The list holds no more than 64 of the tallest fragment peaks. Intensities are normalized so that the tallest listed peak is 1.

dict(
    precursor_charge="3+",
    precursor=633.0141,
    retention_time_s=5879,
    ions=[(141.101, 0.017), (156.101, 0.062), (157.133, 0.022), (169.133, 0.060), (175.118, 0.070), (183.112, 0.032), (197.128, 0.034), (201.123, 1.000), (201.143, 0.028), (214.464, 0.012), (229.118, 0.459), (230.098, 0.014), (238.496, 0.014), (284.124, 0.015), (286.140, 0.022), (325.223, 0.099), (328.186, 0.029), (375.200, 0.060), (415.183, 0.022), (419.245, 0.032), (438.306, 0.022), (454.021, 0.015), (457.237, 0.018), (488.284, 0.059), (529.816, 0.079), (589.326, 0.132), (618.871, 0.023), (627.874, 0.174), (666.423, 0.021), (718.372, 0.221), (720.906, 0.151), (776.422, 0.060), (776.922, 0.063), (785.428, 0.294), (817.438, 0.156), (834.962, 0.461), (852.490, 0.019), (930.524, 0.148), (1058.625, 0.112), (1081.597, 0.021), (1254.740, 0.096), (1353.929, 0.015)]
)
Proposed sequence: DIVEGEPVKLVETLAER
Match probability: 0.99
Also possible: none close
Mods: none; Monoisotopic mass: 1896.0204 Da; Intensity explained: 92%; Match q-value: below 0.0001; Organism: Bacillus subtilis; Observed mass: 1896.020 Da
Interpreted peaks: 175.12 [y1], 375.20 [y3], 488.28 [y4], 589.33 [y5], 718.37 [y6], 817.44 [y7], 930.52 [y8], 1058.63 [y9], 529.82 [y9^2], 1254.74 [y11], 627.87 [y11^2], 720.91 [y13^2], 785.43 [y14^2], 834.96 [y15^2], 229.12 [b2], 328.19 [b3], 618.87 [y11-H2O^2], 776.42 [y14-H2O^2], 776.92 [y14-NH3^2], 201.12 [a2], 169.13 [internal PV-CO], 197.13 [internal PV], 284.12 [internal GEP], 286.14 [internal VEG], 325.22 [internal PVK], 415.18 [internal VEGE], 438.31 [internal PVKL]

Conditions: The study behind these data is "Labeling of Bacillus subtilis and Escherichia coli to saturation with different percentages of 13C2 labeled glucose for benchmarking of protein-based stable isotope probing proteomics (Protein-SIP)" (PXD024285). The study's record names Escherichia coli and Bacillus subtilis subsp. subtilis 6051-HGW. Experimental condition: strain: ATCC 6051; material: cells; medium: Bacillus minimal medium with glucose; treatment: glucose-2-13C labeling; dose: 0% 13C2 glucose (natural abundance). Proteins were digested with trypsin. Data were collected with HCD fragmentation on Q Exactive Plus.